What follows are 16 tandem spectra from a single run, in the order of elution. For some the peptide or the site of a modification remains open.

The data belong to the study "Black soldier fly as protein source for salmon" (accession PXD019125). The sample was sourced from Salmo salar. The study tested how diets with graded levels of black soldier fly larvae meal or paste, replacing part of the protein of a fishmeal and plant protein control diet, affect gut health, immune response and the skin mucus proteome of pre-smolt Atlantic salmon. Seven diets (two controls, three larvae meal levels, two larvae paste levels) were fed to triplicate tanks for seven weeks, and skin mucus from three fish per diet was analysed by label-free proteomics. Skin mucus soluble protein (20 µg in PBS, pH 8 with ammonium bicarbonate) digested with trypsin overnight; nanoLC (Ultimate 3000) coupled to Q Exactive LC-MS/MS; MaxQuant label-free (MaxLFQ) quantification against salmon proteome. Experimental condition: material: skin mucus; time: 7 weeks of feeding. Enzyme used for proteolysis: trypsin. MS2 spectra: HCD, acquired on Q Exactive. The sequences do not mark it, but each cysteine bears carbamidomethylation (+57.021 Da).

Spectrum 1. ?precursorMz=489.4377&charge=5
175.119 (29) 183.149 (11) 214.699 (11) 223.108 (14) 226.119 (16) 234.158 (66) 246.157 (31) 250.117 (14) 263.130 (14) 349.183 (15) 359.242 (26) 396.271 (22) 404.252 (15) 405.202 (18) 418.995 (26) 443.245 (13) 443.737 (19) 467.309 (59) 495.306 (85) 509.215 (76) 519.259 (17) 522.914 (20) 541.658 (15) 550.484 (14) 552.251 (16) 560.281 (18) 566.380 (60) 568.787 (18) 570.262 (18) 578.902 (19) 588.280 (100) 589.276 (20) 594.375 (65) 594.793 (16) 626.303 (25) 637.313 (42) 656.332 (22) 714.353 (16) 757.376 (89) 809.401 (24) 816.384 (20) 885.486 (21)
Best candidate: AGRPIVICDKDDYETAKCSSR with an M+2 precursor
Probability: 90%
Runners-up: -
Formula: C100H165N31O36S2
Monoisotopic mass: 2440.1475 Da
Ions assigned:
y1 175.119
y3 349.183
y4 509.215
y5 637.313
y7 809.401
y7^2+ 405.202
y14^3+ 578.902
b5 495.306
b6 594.375
a5 467.309
a6 566.380

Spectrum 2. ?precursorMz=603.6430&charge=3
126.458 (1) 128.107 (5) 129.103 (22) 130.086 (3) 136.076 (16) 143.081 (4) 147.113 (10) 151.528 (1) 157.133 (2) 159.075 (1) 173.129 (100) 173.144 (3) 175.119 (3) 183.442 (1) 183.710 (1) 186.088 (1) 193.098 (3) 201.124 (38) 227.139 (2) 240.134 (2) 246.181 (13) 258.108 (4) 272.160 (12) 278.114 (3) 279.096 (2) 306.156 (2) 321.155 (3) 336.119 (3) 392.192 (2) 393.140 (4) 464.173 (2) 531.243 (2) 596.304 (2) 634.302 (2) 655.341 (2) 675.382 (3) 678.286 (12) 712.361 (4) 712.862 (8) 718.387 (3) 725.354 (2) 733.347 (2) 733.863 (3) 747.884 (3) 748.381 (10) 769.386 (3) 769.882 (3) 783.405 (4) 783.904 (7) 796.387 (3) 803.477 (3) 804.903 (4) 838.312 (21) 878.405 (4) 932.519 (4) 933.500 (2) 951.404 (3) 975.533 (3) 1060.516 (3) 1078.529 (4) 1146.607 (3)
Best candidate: SLAAGGYDVEKNNSR[Deamidated]VK
Probability: 70%
Runners-up: -
Ions assigned:
y1 147.113
y2 246.181
y6 718.387
y8 975.533
y13^2+ 733.863
y14^2+ 769.386
y15^2+ 804.903
b2 201.124
b3 272.160
y1-18 129.103
y1-17 130.086
y13-17^2+ 725.354
y15-17^2+ 796.387
a2 173.129
internal AA 143.081
internal AGG 186.088
internal GGY 278.114
internal YD 279.096
internal GYD 336.119
internal GGYD 393.140
immonium Y 136.076
y14^2+ isotope 769.882

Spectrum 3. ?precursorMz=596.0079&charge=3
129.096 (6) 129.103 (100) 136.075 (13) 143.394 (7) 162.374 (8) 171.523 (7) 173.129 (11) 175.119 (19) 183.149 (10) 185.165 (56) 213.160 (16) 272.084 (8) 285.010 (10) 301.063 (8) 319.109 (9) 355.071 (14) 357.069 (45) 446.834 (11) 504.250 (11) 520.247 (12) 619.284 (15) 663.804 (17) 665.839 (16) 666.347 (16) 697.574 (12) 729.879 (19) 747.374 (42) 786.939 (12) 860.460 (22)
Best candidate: VILKGNEGILKDNSQR with an M+2 precursor
Probability: 99%
Runners-up: -
Formula: C76H134N24O25
Monoisotopic mass: 1782.9952 Da
Ions assigned:
y1 175.119
y4 504.250
y5 619.284
y6 747.374
y7 860.460
y12^2+ 665.839
b2 213.160
a2 185.165
y12^2+ isotope 666.347

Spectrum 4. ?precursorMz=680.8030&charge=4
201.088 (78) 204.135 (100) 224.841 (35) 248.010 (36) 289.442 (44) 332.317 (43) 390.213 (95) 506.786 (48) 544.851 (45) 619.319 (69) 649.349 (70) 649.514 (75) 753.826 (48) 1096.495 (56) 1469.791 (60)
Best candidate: AEGNSRFTYSVTEDGCTSHTGAWGK with an M+2 precursor
Probability: 60%
Runners-up: -
Ions assigned:
y2 204.135
y3 390.213
y6 619.319
y14^2+ 753.826
b2 201.088

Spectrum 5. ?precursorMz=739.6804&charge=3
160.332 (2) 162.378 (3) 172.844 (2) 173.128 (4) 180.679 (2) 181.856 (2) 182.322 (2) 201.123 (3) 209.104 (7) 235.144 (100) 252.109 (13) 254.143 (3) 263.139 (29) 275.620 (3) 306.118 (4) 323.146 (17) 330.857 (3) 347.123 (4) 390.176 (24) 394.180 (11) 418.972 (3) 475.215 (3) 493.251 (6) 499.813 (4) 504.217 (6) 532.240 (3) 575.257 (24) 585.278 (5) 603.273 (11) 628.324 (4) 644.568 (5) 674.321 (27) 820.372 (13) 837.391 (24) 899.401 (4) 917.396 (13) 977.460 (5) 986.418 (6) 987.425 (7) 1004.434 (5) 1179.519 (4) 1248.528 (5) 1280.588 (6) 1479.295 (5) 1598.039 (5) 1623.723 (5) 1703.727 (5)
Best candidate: YVSSGDKGAAGGESLYVANHAY with an M+1 precursor
Probability: 90%
Runners-up: -
Formula: C97H142N26O34
Monoisotopic mass: 2215.0182 Da
Ions assigned:
y3 390.176
y4 504.217
y5 575.257
y6 674.321
y7 837.391
y12 1280.588
y20^2+ 977.460
b2 263.139
b13 1179.519
y7-17 820.372
y11-18^2+ 603.273
b14-18 1248.528
a2 235.144
internal SL-28 173.128
internal SL 201.123
internal HA 209.104
internal NH 252.109
internal ANH 323.146
internal ANHA 394.180

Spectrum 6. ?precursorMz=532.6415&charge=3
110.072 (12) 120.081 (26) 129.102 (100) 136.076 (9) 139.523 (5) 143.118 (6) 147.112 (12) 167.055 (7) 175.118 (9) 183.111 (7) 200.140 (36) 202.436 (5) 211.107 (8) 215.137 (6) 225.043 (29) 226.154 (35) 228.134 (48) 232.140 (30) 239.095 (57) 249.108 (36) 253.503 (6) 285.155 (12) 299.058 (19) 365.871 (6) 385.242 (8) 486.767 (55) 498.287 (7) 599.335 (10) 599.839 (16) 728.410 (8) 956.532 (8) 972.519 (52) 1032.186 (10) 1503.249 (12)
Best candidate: NLGIPKPFGPKVDGR with an M+1 precursor
Probability: 99%
Runners-up: -
Formula: C73H119N21O19
Monoisotopic mass: 1593.8991 Da
Ions assigned:
y1 175.118
y2 232.140
y7 728.410
y9 972.519
y9^2+ 486.767
y11^2+ 599.335
b2 228.134
b3 285.155
b2-17 211.107
a2 200.140
internal PK 226.154
immonium F 120.081
y11^2+ isotope 599.839

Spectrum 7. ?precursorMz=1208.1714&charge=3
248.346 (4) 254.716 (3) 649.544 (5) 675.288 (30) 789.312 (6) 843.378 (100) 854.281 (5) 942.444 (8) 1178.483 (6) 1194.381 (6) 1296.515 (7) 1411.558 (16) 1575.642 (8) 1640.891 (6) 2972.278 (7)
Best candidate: CVVREQCGCFDYEGNQYTNGQNVPAPNCER with an M+1 precursor
Probability: 50%
Runners-up: CVVREQCGCFDYEGNQYTN[Deamidated]GQNVPAPNCER 5%
Ions assigned, taking the likeliest candidate:
y5 675.288
y7 843.378
y8 942.444
b10 1296.515
b11 1411.558

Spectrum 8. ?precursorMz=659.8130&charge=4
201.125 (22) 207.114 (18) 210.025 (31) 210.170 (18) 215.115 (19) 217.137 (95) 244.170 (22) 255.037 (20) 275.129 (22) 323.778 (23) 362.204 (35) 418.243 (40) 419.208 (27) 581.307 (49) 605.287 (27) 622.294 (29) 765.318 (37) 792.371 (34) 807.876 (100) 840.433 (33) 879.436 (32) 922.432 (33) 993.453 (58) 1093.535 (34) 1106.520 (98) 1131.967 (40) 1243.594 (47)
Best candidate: MLKSEGFEVAYHHLDICDQGSAK with an M+1 precursor
Probability: 90%
Runners-up: -
Formula: C114H175N31O37S2
Monoisotopic mass: 2634.2207 Da
Ions assigned:
y4 362.204
y6 605.287
y7 765.318
y10 1106.520
y11 1243.594
y11^2+ 622.294
y14^2+ 807.876
b8 922.432
b15^2+ 879.436
y2-17 201.125
a2 217.137
internal HH 275.129

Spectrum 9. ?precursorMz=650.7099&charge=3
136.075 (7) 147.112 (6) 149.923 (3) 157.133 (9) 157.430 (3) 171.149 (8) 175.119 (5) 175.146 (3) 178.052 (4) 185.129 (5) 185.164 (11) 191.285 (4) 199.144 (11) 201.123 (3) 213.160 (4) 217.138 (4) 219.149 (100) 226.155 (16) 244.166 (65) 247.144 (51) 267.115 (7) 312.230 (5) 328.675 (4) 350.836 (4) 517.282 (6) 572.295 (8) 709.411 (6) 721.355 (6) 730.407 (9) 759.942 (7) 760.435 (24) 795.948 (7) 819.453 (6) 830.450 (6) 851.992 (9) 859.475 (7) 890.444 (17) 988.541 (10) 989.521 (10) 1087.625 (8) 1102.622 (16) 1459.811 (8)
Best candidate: FVIATTTKVDISGMKIPK with an M+1 precursor
Probability: 90%
Runners-up: -
Formula: C89H153N21O25S
Monoisotopic mass: 1948.1067 Da
Ions assigned:
y1 147.112
y2 244.166
y7 760.435
y9 988.541
y10 1087.625
y13^2+ 709.411
y14^2+ 759.942
y16^2+ 851.992
b2 247.144
y2-18 226.155
a2 219.149
internal IA-28 157.133
internal IA 185.129
internal VI-28 185.164
internal IS 201.123
internal VI 213.160

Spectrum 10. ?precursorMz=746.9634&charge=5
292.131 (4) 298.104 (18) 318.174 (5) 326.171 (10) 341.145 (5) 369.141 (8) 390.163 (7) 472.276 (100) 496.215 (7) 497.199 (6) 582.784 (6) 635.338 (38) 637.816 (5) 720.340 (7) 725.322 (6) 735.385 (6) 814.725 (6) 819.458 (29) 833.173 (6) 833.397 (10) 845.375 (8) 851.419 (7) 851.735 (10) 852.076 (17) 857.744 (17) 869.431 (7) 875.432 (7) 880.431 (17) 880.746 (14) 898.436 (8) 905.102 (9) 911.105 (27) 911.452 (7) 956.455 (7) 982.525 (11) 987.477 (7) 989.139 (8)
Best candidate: QEGAQYVSHGATGKGNDQIRFELTCYALYPEVK with an M+1 precursor
Probability: 45%
Runners-up: QEGAQYVSHGATGKGN[Deamidated]DQIRFELTCYALYPEVK 10%
Ions assigned, taking the likeliest candidate:
y4 472.276
y5 635.338
y5^2+ 318.174
y7 819.458
y8 982.525
b3-17 298.104
b4-17 369.141
b5-18 496.215
b5-17 497.199
b8-18 845.375
internal QY 292.131
internal PEV 326.171
internal YPE 390.163

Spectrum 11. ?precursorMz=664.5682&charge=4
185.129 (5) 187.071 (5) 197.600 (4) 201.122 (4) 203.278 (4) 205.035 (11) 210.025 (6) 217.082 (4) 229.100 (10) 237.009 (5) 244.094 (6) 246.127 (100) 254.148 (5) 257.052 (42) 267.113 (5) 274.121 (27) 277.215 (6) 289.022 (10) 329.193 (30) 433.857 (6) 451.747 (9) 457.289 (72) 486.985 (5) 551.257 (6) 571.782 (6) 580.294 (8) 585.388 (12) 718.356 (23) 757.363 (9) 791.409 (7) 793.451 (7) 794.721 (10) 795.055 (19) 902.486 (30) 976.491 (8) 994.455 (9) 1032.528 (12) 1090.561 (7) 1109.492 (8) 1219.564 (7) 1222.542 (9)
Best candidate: CLIDIREYWMDQEGEMKPGRK with an M+1 precursor
Probability: 90%
Runners-up: -
Formula: C114H180N32O35S3
Monoisotopic mass: 2653.2451 Da
Ions assigned:
y4 457.289
y5 585.388
y8 902.486
y8^2+ 451.747
y10^2+ 580.294
y17^3+ 718.356
b2 274.121
y10-17^2+ 571.782
a2 246.127
internal EG 187.071
internal DQ 244.094

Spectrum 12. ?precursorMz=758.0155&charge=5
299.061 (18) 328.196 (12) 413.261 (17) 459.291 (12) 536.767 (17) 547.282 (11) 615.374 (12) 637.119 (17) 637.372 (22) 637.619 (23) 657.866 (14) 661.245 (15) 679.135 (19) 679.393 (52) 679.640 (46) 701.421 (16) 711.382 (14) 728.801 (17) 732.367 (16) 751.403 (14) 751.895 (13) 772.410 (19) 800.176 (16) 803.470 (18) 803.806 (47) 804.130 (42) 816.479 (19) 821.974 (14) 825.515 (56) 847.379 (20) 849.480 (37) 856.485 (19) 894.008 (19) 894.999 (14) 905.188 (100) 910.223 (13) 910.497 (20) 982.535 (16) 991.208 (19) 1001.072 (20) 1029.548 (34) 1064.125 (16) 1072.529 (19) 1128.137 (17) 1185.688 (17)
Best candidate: FSECHLAKVPAHAVITRPETRGDVVSILLELQAK with an M+1 precursor
Probability: 60%
Runners-up: -
Ions assigned:
y4 459.291
y6 701.421
y22^3+ 803.470
y25^3+ 905.188
b5 661.245
b9 1072.529
b9^2+ 536.767
y22^3+ isotope 803.806

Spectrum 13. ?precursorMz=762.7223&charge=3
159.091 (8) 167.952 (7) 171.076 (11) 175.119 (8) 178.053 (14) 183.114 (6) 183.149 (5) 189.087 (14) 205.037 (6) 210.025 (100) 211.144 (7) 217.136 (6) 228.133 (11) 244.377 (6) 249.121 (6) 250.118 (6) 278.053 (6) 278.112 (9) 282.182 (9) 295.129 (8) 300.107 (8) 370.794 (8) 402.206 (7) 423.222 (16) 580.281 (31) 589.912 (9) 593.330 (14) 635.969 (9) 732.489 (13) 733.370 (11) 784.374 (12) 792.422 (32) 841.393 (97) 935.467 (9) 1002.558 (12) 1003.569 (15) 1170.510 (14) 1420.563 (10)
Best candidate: STCTINYSKDLPLAQGIKFE with an M+1 precursor
Probability: 90%
Runners-up: -
Formula: C101H161N25O33S
Monoisotopic mass: 2284.1409 Da
Ions assigned:
y2 295.129
y3 423.222
y5 593.330
y7 792.422
y9 1002.558
b2 189.087
b10 1170.510
b2-18 171.076
internal PLA 282.182
y9 isotope 1003.569

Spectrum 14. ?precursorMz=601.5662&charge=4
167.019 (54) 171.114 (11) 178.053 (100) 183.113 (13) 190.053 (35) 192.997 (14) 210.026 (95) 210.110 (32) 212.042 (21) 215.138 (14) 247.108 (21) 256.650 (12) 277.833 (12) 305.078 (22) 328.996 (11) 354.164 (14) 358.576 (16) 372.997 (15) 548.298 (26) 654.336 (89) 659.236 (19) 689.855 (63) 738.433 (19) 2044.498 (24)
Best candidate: QYYTLLNKAPDFLHRFYGR with an M+1 precursor
Probability: 60%
Runners-up: -
Ions assigned:
y11^2+ 689.855
b9^2+ 548.298
b11^2+ 654.336

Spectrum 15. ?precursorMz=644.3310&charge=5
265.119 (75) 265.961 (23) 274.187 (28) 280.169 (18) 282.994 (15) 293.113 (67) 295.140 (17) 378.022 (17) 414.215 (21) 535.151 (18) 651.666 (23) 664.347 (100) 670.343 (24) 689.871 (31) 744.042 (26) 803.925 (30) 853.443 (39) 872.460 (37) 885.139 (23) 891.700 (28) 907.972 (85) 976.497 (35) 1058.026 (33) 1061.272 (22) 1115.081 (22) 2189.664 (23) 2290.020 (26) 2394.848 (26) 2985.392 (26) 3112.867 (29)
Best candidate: GIYETPGGTILYHAHLDIETFTLDREVR with an M+1 precursor
Probability: 90%
Runners-up: -
Formula: C145H222N38O45
Monoisotopic mass: 3215.6251 Da
Ions assigned:
y2 274.187
y4^2+ 280.169
y11^2+ 689.871
y13^2+ 803.925
y14^2+ 872.460
y15^2+ 907.972
y17^2+ 1058.026
b18^2+ 976.497
b16-18^2+ 853.443
internal LYH 414.215

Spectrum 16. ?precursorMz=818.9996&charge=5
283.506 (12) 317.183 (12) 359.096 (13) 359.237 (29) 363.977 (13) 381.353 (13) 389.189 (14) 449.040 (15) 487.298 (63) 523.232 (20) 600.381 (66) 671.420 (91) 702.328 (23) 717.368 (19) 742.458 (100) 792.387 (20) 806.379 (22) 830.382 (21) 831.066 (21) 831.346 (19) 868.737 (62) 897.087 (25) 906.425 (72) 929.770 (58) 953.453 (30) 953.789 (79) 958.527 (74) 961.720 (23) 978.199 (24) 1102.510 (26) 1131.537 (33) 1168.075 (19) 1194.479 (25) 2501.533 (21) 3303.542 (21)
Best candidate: NMKLNDDVDLEQVANETHGHVGADLAALCSEAALQAIR with an M+2 precursor
Probability: 45%
Runners-up: NMKLNDDVDLEQVAN[Deamidated]ETHGHVGADLAALCSEAALQAIR with an M+1 precursor 30%; NMKLNDDVDLEQ[Deamidated]VANETHGHVGADLAALCSEAALQAIR with an M+1 precursor 5%; N[Deamidated]MKLNDDVDLEQVANETHGHVGADLAALCSEAALQAIR with an M+1 precursor 5%
Ions assigned, taking the likeliest candidate:
y3 359.237
y4 487.298
y5 600.381
y6 671.420
y7 742.458
y9 958.527
b9^2+ 523.232
b22^3+ 806.379
b26^3+ 929.770
b27^3+ 953.453
b16-17^2+ 906.425
b27^3+ isotope 953.789